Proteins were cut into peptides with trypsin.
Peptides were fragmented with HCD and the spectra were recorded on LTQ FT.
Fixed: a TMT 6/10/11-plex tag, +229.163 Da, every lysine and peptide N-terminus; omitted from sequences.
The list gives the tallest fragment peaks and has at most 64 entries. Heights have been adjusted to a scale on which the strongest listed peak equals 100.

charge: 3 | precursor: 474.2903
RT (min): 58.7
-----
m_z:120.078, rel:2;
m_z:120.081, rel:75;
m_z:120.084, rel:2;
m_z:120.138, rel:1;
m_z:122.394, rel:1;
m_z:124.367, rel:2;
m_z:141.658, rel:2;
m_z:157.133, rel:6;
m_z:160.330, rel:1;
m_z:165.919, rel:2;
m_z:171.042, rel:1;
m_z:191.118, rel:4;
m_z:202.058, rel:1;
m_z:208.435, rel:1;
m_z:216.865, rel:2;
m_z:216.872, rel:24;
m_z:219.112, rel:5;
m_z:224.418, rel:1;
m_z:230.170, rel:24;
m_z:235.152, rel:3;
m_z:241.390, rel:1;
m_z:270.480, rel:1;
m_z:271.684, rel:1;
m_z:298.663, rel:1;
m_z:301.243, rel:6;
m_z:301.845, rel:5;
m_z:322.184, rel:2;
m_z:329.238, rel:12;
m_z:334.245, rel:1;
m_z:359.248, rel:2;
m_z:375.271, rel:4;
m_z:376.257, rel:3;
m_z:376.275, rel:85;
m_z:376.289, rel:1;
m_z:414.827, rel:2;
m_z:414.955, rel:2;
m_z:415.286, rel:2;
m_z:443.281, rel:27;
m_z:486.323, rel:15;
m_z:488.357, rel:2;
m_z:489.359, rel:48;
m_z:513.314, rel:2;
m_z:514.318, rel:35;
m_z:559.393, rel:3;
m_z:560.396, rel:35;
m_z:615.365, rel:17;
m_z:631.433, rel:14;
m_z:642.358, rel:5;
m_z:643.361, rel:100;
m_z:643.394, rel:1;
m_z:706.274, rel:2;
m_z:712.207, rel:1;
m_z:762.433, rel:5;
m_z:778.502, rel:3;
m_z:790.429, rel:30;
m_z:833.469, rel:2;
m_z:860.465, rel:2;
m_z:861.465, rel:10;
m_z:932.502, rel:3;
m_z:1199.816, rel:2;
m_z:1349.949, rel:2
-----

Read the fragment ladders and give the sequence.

The 3+ precursor at m/z 474.2903 corresponds to a neutral mass of 1419.849 Da.

Take water plus a proton (19.018) as the start and read the y series from the C-terminus:
y1 376.275: +357.257 = K(+229.16)
y2 489.359: +113.084 = L/I
y3 560.396: +71.037 = A
y4 631.433: +71.037 = A
y5 778.502: +147.069 = F
Subtract the last y ion from the whole peptide (MH+): 642.35 = unidentified residues

b-ion ladder, read starting at the N-terminus, from a single proton (1.007):
b1 329.238: +328.231 = V with the terminal +229.16
b2 443.281: +114.043 = N
b3 514.318: +71.037 = A
b4 643.361: +129.043 = E
b5 790.429: +147.068 = F
b6 861.465: +71.036 = A
b7 932.502: +71.037 = A
Gap between the last b ion and the whole peptide (MH+, less water): 470.34 = a gap that fits K(+229.16) + L/I (order open)

The matching peptide is VNAEFAALK; 1419.849 Da is its calculated mass. The steps do not tell L from I, so the letters chosen there are not shown by the ladders.

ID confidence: near certain
Ion assignments: 643.361 b4; 376.275 y1; 120.081 F immonium; 489.359 y2; 560.396 y3; 514.318 b3; 790.429 b5; 443.281 b2; 230.170 intact tag; 615.365 a4; 486.323 a3; 631.433 y4; 329.238 b1; 861.465 b6; 301.243 a1; 762.433 a5; 219.112 internal-FA; 191.118 internal-FA-CO; 932.502 b7; 778.502 y5; 359.248 y1-NH3; 833.469 a6; 415.286 a2